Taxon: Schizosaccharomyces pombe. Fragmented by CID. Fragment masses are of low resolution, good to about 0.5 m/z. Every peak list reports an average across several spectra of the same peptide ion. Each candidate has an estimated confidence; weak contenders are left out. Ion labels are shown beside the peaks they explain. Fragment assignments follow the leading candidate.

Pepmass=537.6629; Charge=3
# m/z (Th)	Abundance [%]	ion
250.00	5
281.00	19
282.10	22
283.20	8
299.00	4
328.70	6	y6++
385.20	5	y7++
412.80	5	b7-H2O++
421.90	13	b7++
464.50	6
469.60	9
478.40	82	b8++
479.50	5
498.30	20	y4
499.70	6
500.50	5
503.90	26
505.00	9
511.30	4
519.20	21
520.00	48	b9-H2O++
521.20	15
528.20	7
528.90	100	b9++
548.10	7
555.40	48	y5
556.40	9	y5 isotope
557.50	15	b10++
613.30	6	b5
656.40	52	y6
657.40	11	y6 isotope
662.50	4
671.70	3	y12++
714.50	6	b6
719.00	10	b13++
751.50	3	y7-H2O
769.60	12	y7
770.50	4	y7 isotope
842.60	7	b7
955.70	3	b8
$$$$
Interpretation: LRPFVTQITGPLIR
Est. probability: 0.99
Not ruled out: none close
PTMs: none; Formula: C75H127N21O18; Taxon: Schizosaccharomyces pombe; Residues whose order the peaks leave open: L1-R2, P3-V5, P11-I13